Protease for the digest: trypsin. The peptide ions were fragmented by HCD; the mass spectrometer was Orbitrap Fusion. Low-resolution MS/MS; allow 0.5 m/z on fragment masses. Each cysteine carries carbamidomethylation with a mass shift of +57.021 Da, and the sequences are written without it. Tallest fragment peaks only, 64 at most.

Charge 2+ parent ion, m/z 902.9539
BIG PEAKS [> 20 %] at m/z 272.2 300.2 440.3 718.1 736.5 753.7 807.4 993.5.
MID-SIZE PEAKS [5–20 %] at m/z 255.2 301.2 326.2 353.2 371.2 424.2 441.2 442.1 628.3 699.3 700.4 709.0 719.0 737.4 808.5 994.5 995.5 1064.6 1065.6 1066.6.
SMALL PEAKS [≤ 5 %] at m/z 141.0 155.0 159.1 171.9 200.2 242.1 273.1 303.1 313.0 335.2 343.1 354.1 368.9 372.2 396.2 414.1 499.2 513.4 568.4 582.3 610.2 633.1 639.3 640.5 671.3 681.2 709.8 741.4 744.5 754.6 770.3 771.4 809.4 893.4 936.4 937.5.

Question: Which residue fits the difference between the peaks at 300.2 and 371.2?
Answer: They sit 71.0 apart, and that matches alanine (A) (residue mass 71.0).

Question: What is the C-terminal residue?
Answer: Arginine, i.e. R.

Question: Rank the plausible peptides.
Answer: WLAPGSEAGEAPAQPAPR
Probability correct: 0.99
Other contenders: nothing close

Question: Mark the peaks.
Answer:
255.2	y2-NH3
272.2	y2 or a2
300.2	b2
326.2	y3-NH3
353.2	b3-H2O
371.2	b3
372.2	b3 13C
440.3	y4
441.2	y4 13C
568.4	y5
639.3	y6
709.0	y15-H2O^2
718.1	y15^2
736.5	y7
737.4	y7 13C
741.4	b7
753.7	y16^2
807.4	y8
808.5	y8 13C
936.4	y9
937.5	y9 13C
993.5	y10
994.5	y10 13C
1064.6	y11

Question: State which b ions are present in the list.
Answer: b2, b3 and b7.

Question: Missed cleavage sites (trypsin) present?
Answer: Missed cleavages: none.